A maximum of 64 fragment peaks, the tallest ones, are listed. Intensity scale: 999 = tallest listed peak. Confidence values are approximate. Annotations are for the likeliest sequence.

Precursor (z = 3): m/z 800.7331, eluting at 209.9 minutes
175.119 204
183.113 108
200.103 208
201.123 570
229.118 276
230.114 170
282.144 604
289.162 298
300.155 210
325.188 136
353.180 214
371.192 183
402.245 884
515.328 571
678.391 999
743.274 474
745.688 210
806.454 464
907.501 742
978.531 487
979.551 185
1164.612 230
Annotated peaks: 175.119 [y(1)]; 200.103 [int AQ]; 201.123 [a(2)]; 229.118 [b(2)]; 230.114 [int TQ]; 282.144 [b(3)-H2O]; 289.162 [y(2)]; 300.155 [b(3)]; 353.180 [b(4)-H2O]; 371.192 [b(4)]; 402.245 [y(3)]; 515.328 [y(4)]; 678.391 [y(5)]; 806.454 [y(6)]; 907.501 [y(7)]; 978.531 [y(8)]; 1164.612 [y(10)]
Call: EVAAFAQFGSDLDAATQYLLNR - high, 99%
Modifications: none; Formula: C107H162N28O35; Monoisotopic mass: 2399.1757 Da; Explained intensity: 87%; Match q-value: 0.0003; Precursor neutral mass: 2399.177 Da

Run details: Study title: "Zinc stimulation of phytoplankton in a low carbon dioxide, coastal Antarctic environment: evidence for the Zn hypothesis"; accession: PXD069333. The sample: organism: marine phytoplankton community (marine metagenome); material: seawater particulate biomass on GFF filter; setting: coastal Antarctic surface ocean, shipboard incubation; treatment: zinc. Protease used: trypsin. For these measurements the instrument was Orbitrap Fusion.